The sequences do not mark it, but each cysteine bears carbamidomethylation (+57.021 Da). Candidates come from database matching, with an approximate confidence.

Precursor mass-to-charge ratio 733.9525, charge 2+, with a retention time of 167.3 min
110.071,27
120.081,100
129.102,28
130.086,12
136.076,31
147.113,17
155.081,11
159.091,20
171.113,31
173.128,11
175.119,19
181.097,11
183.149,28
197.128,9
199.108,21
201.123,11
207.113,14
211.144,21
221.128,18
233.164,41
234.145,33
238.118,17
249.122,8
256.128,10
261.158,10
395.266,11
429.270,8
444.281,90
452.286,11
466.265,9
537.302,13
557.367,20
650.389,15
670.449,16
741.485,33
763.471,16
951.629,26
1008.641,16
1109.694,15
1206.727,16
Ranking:
1. FLPTGPIALLPLSK	firm, 99%
Formula: C72H119N15O17 | Calculated monoisotopic mass: 1465.8908 Da | Share of listed intensity explained: 76% | Bond coverage: 10 of 13 | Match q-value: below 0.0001 | Residues whose order the peaks leave open: F1-L2, P6-I7, P11-L12
Explained peaks:
| m/z | ion |
|---|---|
| 120.081 | imm. F |
| 129.102 | y1-H2O |
| 130.086 | y1-NH3 |
| 147.113 | y1 |
| 155.081 | internal-GP |
| 171.113 | internal-PT-CO |
| 173.128 | internal-LS-CO |
| 181.097 | internal-PT-H2O |
| 183.149 | internal-LP-CO |
| 199.108 | internal-PT |
| 201.123 | internal-LS |
| 211.144 | internal-LP |
| 233.164 | a2 |
| 234.145 | y2 |
| 238.118 | internal-PTG-H2O |
| 256.128 | internal-PTG |
| 261.158 | b2 |
| 395.266 | internal-PIAL |
| 444.281 | y4 |
| 466.265 | internal-PTGPI |
| 537.302 | internal-PTGPIA |
| 557.367 | y5 |
| 670.449 | y6 |
| 741.485 | y7 |
| 951.629 | y9 |
| 1008.641 | y10 |
| 1109.694 | y11 |

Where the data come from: Species sampled: Schistosoma mansoni. The sample: material: male head; time: adult, 45 days after mouse infection; sex: male. Proteolytic enzyme: trypsin.